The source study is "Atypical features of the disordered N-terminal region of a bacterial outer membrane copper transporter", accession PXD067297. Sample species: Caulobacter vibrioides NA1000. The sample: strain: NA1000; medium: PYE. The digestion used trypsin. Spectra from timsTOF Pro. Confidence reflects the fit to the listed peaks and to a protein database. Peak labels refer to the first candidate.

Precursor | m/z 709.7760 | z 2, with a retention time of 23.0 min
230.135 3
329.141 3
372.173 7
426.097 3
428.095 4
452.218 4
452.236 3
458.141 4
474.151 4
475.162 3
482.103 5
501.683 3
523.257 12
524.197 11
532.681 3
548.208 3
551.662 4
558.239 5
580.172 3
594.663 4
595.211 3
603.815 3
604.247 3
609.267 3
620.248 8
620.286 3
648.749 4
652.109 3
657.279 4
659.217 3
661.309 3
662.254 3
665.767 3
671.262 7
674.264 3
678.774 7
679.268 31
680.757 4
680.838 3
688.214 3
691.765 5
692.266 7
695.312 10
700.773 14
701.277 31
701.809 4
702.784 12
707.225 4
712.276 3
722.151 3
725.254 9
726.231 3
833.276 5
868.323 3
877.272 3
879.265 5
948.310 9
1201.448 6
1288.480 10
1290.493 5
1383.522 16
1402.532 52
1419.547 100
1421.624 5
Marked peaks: 372.173 is b3; 452.218 is y3; 523.257 is y4; 524.197 is y9++; 620.286 is y5-H2O; 695.312 is y6; 700.773 is precursor-H2O++; 877.272 is y7; 948.310 is y8
Peptide matches:
  ELEVAEGDAYNR, carrying an iron(III) ion in place of three protons (+52.911 Da) at an undetermined site | tentative
Precursor neutral mass: 1417.537 Da